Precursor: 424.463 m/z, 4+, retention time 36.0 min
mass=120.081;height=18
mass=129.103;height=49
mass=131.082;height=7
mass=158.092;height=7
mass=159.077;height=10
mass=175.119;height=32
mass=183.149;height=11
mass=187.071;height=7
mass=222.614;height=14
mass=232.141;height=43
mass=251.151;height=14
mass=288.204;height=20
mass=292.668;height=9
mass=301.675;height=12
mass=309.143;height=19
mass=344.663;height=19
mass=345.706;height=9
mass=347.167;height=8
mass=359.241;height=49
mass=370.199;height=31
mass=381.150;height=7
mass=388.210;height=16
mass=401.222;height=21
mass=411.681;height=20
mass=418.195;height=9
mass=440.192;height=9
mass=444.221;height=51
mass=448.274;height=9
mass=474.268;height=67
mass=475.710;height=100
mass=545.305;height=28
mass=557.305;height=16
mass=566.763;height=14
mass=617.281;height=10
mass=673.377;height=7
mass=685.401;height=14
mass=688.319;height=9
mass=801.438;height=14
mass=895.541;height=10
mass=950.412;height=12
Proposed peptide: AGHDVHAFDLSADALR [0.99]
Calculated mass: 1693.8172 Da; Backbone bonds with an ion: 10 of 15; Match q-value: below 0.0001; Stretches of unproven order: A1-D4, V5-H6, L10-S11
Marked peaks: 120.081: imm. F; 131.082: int(SA-CO); 158.092: y1-NH3; 159.077: int(SA); 175.119: y1; 187.071: int(AD); 288.204: y2; 309.143: b6^2+; 344.663: b7^2+; 359.241: y3; 381.150: b4; 418.195: b8^2+; 474.268: y4; 475.710: b9^2+; 545.305: y5; 566.763: b11-H2O^2+; 617.281: b6; 688.319: b7; 950.412: b9

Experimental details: Species sampled: Burkholderia sp. H5.7(2011). Sample details: strain: SRS-46; genome: SAMN08567954; material: cells; treatment: uranyl nitrate; dose: 1000 µM uranium; time: 1 day; medium: 4 M medium with 0.04% yeast extract. Cleaved with trypsin. The instrument in this experiment was Q Exactive.